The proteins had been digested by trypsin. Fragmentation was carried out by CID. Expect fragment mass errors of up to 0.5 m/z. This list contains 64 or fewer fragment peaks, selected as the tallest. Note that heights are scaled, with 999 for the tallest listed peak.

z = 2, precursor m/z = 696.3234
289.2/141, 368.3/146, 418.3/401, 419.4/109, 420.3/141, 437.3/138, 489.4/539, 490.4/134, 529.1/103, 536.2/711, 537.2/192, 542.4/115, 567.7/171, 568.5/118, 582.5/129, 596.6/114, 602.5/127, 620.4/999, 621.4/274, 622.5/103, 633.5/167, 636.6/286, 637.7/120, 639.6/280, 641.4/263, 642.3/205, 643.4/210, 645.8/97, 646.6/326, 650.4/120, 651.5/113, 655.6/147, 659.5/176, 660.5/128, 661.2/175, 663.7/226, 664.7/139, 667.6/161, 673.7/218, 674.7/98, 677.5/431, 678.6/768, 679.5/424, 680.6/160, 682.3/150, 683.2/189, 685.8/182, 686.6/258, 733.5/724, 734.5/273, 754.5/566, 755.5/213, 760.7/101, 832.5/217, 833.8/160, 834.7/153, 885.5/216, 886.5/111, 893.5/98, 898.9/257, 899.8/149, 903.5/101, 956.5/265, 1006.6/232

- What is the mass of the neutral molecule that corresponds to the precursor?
  The neutral mass is 1390.632 Da, from (m/z − 1.00728) × 2.

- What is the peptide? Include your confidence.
  EQQC[Propionamide]VIMAENR
Match confidence: fairly confident

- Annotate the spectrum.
  - 289.2: y2
- 418.3: y3
- 489.4: y4
- 620.4: y5
- 733.5: y6
- 832.5: y7
- 1006.6: y8
- 903.5: b7
- 368.3: b3-H2O
- 542.4: b4-H2O
- 641.4: b5-H2O
- 754.5: b6-H2O
- 885.5: b7-H2O
- 956.5: b8-H2O
- 419.4: y3 isotope
- 490.4: y4 isotope
- 621.4: y5 isotope
- 734.5: y6 isotope

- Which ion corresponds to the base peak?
  The ion observed at m/z 620.4 is y5. It represents the last 5 residues (MAENR), charge 1+.

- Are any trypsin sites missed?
  None were missed.

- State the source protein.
  Plasminogen (PLG, P00747), residues 70 to 80 (other genes whose proteins hold it: 1).